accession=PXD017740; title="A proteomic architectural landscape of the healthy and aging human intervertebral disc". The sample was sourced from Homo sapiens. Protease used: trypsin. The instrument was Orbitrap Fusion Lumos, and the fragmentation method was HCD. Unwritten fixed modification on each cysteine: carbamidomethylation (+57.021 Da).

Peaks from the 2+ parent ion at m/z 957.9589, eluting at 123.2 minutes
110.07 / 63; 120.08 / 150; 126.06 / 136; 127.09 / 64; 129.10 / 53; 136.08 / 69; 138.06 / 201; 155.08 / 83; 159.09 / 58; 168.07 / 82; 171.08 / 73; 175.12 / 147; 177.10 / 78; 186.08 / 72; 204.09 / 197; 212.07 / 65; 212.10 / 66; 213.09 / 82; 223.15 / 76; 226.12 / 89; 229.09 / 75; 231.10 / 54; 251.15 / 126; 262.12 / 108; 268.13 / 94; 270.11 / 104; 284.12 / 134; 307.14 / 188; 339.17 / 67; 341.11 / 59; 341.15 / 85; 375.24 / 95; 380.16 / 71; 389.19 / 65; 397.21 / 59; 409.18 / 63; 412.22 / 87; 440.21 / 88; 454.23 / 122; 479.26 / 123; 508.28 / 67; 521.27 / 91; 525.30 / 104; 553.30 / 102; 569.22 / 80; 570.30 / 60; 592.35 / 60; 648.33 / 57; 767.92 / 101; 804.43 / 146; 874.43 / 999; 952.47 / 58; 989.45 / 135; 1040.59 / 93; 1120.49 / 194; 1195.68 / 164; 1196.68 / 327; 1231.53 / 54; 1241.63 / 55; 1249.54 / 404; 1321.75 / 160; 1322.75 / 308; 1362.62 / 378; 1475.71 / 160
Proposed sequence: VGPDALIEMDPEASDLSR (99%)
PTMs: none; Calculated monoisotopic mass: 1913.9041 Da; Matched intensity: 42%; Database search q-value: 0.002; Source protein: Cartilage acidic protein 1 (CRTAC1, Q9NQ79); Protein positions: 203-220; Protein's organism: Homo sapiens
Identified fragments: {"129.10": "a2", "175.12": "y1", "270.11": "int. GPD", "284.12": "int. PDA", "341.15": "int. GPDA", "375.24": "y3", "397.21": "int. PDAL", "412.22": "a5", "440.21": "b5", "525.30": "a6", "553.30": "b6", "648.33": "y6", "874.43": "y8", "989.45": "y9", "1120.49": "y10", "1231.53": "y11-H2O", "1249.54": "y11", "1362.62": "y12", "1475.71": "y13"}